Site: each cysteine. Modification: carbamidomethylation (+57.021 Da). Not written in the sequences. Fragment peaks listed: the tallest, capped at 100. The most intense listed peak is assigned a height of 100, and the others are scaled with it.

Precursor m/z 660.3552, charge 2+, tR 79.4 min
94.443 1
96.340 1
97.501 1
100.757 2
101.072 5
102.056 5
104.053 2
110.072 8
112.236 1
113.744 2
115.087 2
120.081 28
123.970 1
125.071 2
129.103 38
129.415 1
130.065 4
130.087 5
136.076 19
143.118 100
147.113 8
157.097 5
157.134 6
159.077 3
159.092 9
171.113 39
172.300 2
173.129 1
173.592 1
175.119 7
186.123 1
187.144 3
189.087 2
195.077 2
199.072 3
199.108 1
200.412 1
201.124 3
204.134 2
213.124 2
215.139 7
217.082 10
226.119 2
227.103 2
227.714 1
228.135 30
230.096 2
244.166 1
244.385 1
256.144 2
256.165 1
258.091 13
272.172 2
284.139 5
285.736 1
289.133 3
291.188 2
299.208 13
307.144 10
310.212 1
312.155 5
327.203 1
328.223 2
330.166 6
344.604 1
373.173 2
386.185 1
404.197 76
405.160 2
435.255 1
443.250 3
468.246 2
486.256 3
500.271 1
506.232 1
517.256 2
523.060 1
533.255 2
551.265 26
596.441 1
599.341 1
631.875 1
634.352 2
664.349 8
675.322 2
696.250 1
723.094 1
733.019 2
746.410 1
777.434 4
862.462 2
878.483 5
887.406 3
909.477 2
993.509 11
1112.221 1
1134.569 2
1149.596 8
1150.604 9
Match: AVGVDTLLFPCK
Est. probability: 0.99
Order not fixed by the main ion series: A1-V2
Ions assigned: 147.113 is y_1, 307.144 is y_2, 404.197 is y_3, 551.265 is y_4, 664.349 is y_5, 777.434 is y_6, 878.483 is y_7, 993.509 is y_8, 1149.596 is y_10, 171.113 is b_2, 228.135 is b_3, 327.203 is b_4, 129.103 is y_1-H2O, 130.087 is y_1-NH3, 289.133 is y_2-H2O, 386.185 is y_3-H2O, 533.255 is y_4-H2O, 143.118 is a_2, 299.208 is a_4, 157.097 is int VG, 187.144 is int TL-CO, 189.087 is int DT-CO, 199.072 is int DT-H2O, 215.139 is int TL, 217.082 is int DT, 230.096 is int PC-CO, 256.165 is int VGV, 258.091 is int PC, 310.212 is int TLL-H2O, 312.155 is int DTL-H2O, 328.223 is int TLL, 330.166 is int DTL, 373.173 is int GVDT, 405.160 is int FPC, 443.250 is int DTLL, 120.081 is F immonium, 1150.604 is y_10+i

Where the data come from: Proteolytic enzyme: trypsin. What were the spectra measured on? Q Exactive.